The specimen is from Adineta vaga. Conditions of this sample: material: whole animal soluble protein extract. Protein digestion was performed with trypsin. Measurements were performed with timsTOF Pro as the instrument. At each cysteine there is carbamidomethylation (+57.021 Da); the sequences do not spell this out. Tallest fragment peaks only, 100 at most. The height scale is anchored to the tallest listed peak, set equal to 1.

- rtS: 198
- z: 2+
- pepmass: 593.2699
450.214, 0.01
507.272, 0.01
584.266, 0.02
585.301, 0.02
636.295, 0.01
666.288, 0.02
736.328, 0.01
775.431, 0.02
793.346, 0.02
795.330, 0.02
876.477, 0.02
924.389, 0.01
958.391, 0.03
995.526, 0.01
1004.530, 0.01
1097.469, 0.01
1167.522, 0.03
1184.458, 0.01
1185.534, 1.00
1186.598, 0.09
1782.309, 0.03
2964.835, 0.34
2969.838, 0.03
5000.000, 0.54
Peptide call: SRFESEGMSR
Assignment confidence: probable
Alternative assignments: -
PTMs: none | Calculated mass: 1184.5244 Da | Precursor mass error: +0.7 ppm | Intensity explained: 48% | Backbone bonds with an ion: 5 of 9 | Observed mass: 1184.525 Da
Ions assigned: {"y4": 450.214, "p-H2O(2+)": 584.266, "y6": 666.288, "b6": 736.328, "b7": 793.346, "y7": 795.330, "b8": 924.389, "p": 1185.534}